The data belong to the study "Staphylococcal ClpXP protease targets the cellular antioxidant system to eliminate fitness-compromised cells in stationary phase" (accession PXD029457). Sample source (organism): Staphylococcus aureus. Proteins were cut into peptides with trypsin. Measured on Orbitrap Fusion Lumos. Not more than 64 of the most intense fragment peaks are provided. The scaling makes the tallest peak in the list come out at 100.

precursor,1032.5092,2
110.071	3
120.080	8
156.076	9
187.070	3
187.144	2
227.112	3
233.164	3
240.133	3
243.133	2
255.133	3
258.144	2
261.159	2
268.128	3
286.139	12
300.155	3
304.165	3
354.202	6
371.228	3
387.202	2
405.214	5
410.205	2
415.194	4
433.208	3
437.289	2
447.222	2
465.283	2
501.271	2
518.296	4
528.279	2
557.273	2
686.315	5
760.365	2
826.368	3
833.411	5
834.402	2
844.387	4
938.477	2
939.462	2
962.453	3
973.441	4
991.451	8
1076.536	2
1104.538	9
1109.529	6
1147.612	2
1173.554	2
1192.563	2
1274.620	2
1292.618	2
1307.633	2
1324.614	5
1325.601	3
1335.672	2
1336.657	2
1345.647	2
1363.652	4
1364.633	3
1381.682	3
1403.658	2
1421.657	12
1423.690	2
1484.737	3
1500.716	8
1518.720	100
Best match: EGVFLPPSQFEGTFLSTAH [near certain, 99%]
Modifications: none
Formula: C96H138N22O29
Theoretical neutral mass: 2063.0000 Da
Error: +1.9 ppm
Explained intensity: 67%
Cleavages seen: 13 of 18
Specificity: one end was not made by the enzyme
Explained peaks: {"y14": 1518.72, "y13": 1421.66, "b3": 286.14, "y1": 156.08, "y14-H2O": 1500.72, "imm. F": 120.08, "y10": 1109.53, "y12": 1324.61, "y8": 833.41, "int. PPSQFE": 686.32, "a4": 405.21, "y4": 415.19, "int. FL-CO": 233.16, "b2": 187.07, "imm. H": 110.07, "y2": 227.11, "int. GVF": 304.17, "b4": 433.21, "y9": 962.45, "b3-H2O": 268.13, "int. FL": 261.16, "y13-H2O": 1403.66, "int. PPSQF": 557.27, "y5": 528.28, "a3": 258.14, "y17^2": 939.46, "int. PPSQ": 410.21}